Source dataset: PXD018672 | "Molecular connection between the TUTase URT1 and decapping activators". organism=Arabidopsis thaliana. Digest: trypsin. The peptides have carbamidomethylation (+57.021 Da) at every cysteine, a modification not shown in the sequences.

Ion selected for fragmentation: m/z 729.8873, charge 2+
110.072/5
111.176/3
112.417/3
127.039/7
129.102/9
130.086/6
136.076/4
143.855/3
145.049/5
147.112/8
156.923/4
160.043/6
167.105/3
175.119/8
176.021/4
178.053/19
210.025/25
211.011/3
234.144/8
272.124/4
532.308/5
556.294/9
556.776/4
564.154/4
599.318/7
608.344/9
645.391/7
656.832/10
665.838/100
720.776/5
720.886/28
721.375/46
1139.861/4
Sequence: GGERREELGQLSK, 99%
Chemical formula: C59H103N21O22
Monoisotopic mass: 1457.7587 Da
Backbone bonds with an ion: 7 of 12
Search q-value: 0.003
Measured neutral mass: 1457.760 Da
Residues whose order the peaks leave open: G1-E3, G9-Q10
Fragment annotation:
110.072/5 [unknown]
111.176/3 [unknown]
112.417/3 [unknown]
127.039/7 [unknown]
129.102/9 [y(1)-H2O]
130.086/6 [y(1)-NH3]
136.076/4 [unknown]
143.855/3 [unknown]
145.049/5 [unknown]
147.112/8 [y(1)]
156.923/4 [unknown]
160.043/6 [unknown]
167.105/3 [unknown]
175.119/8 [unknown]
176.021/4 [unknown]
178.053/19 [unknown]
210.025/25 [unknown]
211.011/3 [unknown]
234.144/8 [y(2)]
272.124/4 [unknown]
532.308/5 [y(5)]
556.294/9 [b(5)]
556.776/4 [b(10)(2+)]
564.154/4 [unknown]
599.318/7 [unknown]
608.344/9 [y(10)(2+)]
645.391/7 [y(6)]
656.832/10 [b(12)(2+)]
665.838/100 [unknown]
720.776/5 [unknown]
720.886/28 [parent-H2O(2+)]
721.375/46 [parent-NH3(2+)]
1139.861/4 [unknown]